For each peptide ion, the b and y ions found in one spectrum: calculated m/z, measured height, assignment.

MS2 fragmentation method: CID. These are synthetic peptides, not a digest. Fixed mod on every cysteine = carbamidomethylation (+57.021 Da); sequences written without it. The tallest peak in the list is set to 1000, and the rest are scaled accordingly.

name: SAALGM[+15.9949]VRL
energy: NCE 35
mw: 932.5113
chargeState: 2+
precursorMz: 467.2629
m_z: [159.076,230.114,288.203,343.198,352.710,387.271,388.228,400.219,401.716,423.747,534.307,547.254,591.328,646.323,704.412,775.449,802.424]
intensity: [100,370,100,330,70,160,680,30,560,20,80,40,1000,60,280,190,40]
assignment: ["b(2)","b(3)","y(2)","b(4)","y(6)(2+)","y(3)","y(7)(2+)","b(5)","b(8)(2+)","y(8)(2+)","y(4)","b(6)","y(5)","b(7)","y(6)","y(7)","b(8)"]

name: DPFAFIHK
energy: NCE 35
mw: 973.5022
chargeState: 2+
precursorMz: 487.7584
m_z: [147.113,213.087,284.172,360.155,381.719,397.256,414.706,430.245,431.193,544.324,578.261,615.361,691.345,762.430,828.404]
intensity: [20,40,40,110,200,40,10,1000,440,170,40,220,40,130,70]
assignment: ["y(1)","b(2)","y(2)","b(3)","y(6)(2+)","y(3)","b(7)(2+)","y(7)(2+)","b(4)","y(4)","b(5)","y(5)","b(6)","y(6)","b(7)"]

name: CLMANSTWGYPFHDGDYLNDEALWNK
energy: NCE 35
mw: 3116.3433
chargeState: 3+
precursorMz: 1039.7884
m_z: [405.162,447.235,476.200,551.780,560.319,590.242,631.356,677.275,690.825,719.336,760.399,778.322,840.850,845.379,875.426,918.913,926.875,964.402,967.439,989.469,1008.406,1021.423,1048.971,1064.948,1077.482,1102.553,1121.970,1170.521,1179.483,1184.486,1221.045,1244.004,1264.561,1265.616,1279.523,1281.539,1321.583,1336.065,1357.101,1380.643,1422.622,1428.608,1437.664,1479.164,1486.126,1552.691,1689.750,1933.871]
intensity: [110,60,20,30,40,30,40,20,10,20,90,20,20,120,60,60,40,60,1000,110,150,250,530,20,470,90,20,390,40,90,310,20,350,210,40,20,670,90,640,20,910,40,60,20,20,40,10,20]
assignment: ["b(3)","y(3)","b(4)","y(9)(2+)","y(4)","b(5)","y(5)","b(6)","y(11)(2+)","y(12)(2+)","y(6)","b(7)","b(14)(2+)","y(14)(2+)","y(7)","y(15)(2+)","b(16)(2+)","b(8)","y(16)(2+)","y(8)","b(17)(2+)","b(9)","y(17)(2+)","b(18)(2+)","y(18)(2+)","y(9)","b(19)(2+)","y(19)(2+)","b(20)(2+)","b(10)","y(20)(2+)","b(21)(2+)","y(21)(2+)","y(10)","b(22)(2+)","b(11)","y(22)(2+)","b(23)(2+)","y(23)(2+)","y(11)","y(24)(2+)","b(12)","y(12)","y(25)(2+)","b(25)(2+)","y(13)","y(14)","y(16)"]

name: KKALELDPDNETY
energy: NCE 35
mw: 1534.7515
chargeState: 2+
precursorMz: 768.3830
m_z: [283.129,328.234,441.318,526.214,562.801,570.361,627.322,677.846,683.445,704.336,738.294,798.472,853.321,966.405,1010.552,1095.448,1124.595,1253.637,1279.569,1407.664]
intensity: [40,30,50,30,20,60,180,530,210,20,870,1000,120,40,180,20,50,90,30,20]
assignment: ["y(2)","b(3)","b(4)","y(4)","b(10)(2+)","b(5)","b(11)(2+)","b(12)(2+)","b(6)","y(12)(2+)","y(6)","b(7)","y(7)","y(8)","b(9)","y(9)","b(10)","b(11)","y(11)","y(12)"]

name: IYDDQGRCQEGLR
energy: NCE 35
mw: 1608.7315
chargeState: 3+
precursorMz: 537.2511
m_z: [277.155,345.224,392.182,459.732,474.267,488.243,507.209,552.272,609.786,633.264,635.267,667.299,748.831,762.356]
intensity: [110,20,30,20,20,80,30,100,80,20,10,1000,620,10]
assignment: ["b(2)","y(3)","b(3)","y(7)(2+)","y(4)","y(8)(2+)","b(4)","y(9)(2+)","y(10)(2+)","b(10)(2+)","b(5)","y(11)(2+)","y(12)(2+)","y(6)"]

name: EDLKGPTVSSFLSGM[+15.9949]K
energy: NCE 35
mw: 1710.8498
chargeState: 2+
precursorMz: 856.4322
m_z: [358.161,438.202,486.256,507.759,543.277,551.286,677.855,698.354,734.397,783.379,785.386,840.446,872.418,971.487,1014.510,1161.579,1169.587,1226.609,1274.663,1418.716,1565.752]
intensity: [25,37,37,25,37,25,99,12,1000,25,62,111,148,37,62,12,185,580,37,12,12]
assignment: ["b(3)","y(4)","b(4)","b(10)(2+)","b(5)","y(5)","y(13)(2+)","y(6)","y(14)(2+)","b(15)(2+)","y(7)","b(8)","y(8)","y(9)","b(10)","b(11)","y(11)","y(12)","b(12)","b(14)","b(15)"]

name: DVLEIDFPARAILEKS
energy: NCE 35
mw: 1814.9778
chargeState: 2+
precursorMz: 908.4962
m_z: [328.187,363.187,457.229,476.271,492.795,566.330,570.313,578.803,589.356,614.322,623.843,660.393,670.864,680.385,685.340,727.406,744.906,791.927,801.448,816.494,832.409,850.983,855.975,887.531,929.461,984.584,1000.499,1131.652,1156.600,1227.637,1246.679,1340.721,1359.763,1453.805,1488.806,1582.848,1601.890]
intensity: [90,60,300,120,10,130,130,50,40,70,30,80,30,190,140,50,130,80,180,90,100,460,70,80,10,670,20,1000,110,160,510,660,160,600,60,630,10]
assignment: ["b(3)","y(3)","b(4)","y(4)","y(9)(2+)","y(10)(2+)","b(5)","b(10)(2+)","y(5)","b(11)(2+)","y(11)(2+)","y(6)","b(12)(2+)","y(12)(2+)","b(6)","b(13)(2+)","y(13)(2+)","b(14)(2+)","y(14)(2+)","y(7)","b(7)","y(15)(2+)","b(15)(2+)","y(8)","b(8)","y(9)","b(9)","y(10)","b(10)","b(11)","y(11)","b(12)","y(12)","b(13)","y(13)","b(14)","y(14)"]

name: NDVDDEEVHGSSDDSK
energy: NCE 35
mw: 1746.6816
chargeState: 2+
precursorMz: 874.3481
m_z: [329.146,349.172,444.173,464.199,527.210,551.231,559.199,595.252,599.236,638.263,652.766,688.242,695.284,710.279,757.779,759.813,801.295,817.285,832.343,916.353,931.412,1053.412,1060.454,1110.433,1189.497,1197.465,1284.497,1304.524,1399.524,1419.551,1514.551,1601.583]
intensity: [90,128,77,38,13,128,90,26,77,128,244,128,923,205,13,692,64,256,1000,115,321,385,256,90,308,90,13,256,269,410,615,64]
assignment: ["b(3)","y(3)","b(4)","y(4)","b(9)(2+)","y(5)","b(5)","y(11)(2+)","b(11)(2+)","y(6)","y(12)(2+)","b(6)","y(7)","y(13)(2+)","b(14)(2+)","y(14)(2+)","b(15)(2+)","b(7)","y(8)","b(8)","y(9)","b(9)","y(10)","b(10)","y(11)","b(11)","b(12)","y(12)","b(13)","y(13)","b(14)","b(15)"]

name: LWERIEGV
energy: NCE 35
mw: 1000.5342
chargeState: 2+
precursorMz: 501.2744
m_z: [175.108,300.171,304.150,414.224,417.234,429.213,442.735,444.732,573.336,585.314,698.398,702.378,827.441,884.462,888.457]
intensity: [130,380,40,110,30,60,470,100,140,60,180,1000,400,100,110]
assignment: ["y(2)","b(2)","y(3)","b(6)(2+)","y(4)","b(3)","b(7)(2+)","y(7)(2+)","y(5)","b(4)","b(5)","y(6)","b(6)","b(7)","y(7)"]

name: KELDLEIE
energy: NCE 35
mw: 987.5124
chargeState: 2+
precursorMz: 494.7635
m_z: [148.060,243.632,261.145,364.695,371.229,390.187,421.237,486.256,503.271,599.340,618.298,728.383,731.382,841.467,860.425]
intensity: [230,40,450,60,80,130,270,160,40,250,50,920,30,1000,40]
assignment: ["y(1)","b(4)(2+)","y(2)","b(6)(2+)","b(3)","y(3)","b(7)(2+)","b(4)","y(4)","b(5)","y(5)","b(6)","y(6)","b(7)","y(7)"]